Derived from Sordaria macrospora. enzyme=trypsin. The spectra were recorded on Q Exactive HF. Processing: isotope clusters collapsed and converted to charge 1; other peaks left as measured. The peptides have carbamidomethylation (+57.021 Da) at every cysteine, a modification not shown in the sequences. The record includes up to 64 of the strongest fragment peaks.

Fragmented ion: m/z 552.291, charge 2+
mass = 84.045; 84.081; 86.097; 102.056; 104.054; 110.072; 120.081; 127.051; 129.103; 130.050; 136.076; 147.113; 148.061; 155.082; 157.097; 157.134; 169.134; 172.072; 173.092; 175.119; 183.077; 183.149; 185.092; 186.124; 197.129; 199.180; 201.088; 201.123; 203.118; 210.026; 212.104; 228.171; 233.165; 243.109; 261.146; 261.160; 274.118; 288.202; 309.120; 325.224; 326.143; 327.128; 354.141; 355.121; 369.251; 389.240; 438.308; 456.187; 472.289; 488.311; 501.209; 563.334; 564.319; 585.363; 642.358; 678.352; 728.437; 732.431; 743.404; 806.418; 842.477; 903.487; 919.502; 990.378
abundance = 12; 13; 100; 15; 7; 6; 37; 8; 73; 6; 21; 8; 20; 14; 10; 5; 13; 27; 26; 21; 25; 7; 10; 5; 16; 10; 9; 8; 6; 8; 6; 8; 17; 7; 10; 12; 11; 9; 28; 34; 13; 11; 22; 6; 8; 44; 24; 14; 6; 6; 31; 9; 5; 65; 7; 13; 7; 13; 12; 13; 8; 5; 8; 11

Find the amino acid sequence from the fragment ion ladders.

For precursor m/z 552.291 and charge 2+: neutral mass 1102.567 Da.

y series read C-terminus first; origin at water plus a proton (19.018):
y1 148.061: +129.043 = E
y2 261.146: +113.085 = L/I
y3 389.240: +128.094 = K
y4 488.311: +99.071 = V
y5 585.363: +97.052 = P
y6 732.431: +147.068 = F
y8 903.487: +171.056 = a gap (could be G + N, in either order)
Subtract the last y ion from the whole peptide (MH+): 200.09 = a gap (could be A + E, in either order)

What the steps support is <gap 200.09><gap 171.056>FPVKLE; they leave the rest open. Read L as L or I.

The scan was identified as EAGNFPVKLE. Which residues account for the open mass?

EA weighs 200.080, for the gap of 200.09.
GN weighs 171.064, for the gap of 171.056.
Total: 1102.566 Da calculated, 1102.567 Da from the precursor.

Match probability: 0.99
Peak annotations: 84.05: imm E-H2O; 84.08: imm K-NH3; 86.10: imm L/I; 102.06: a1; 120.08: imm F; 130.05: y1-H2O; 148.06: y1; 169.13: int PV-CO; 172.07: int GN; 173.09: a2; 183.08: b2-H2O; 197.13: int PV; 201.09: b2; 228.17: int VK; 243.11: int AGN; 261.15: y2; 325.22: int PVK; 354.14: b4-H2O; 355.12: b4-NH3; 389.24: y3; 438.31: int PVKL; 488.31: y4; 501.21: b5-H2O; 585.36: y5; 732.43: y6; 903.49: y8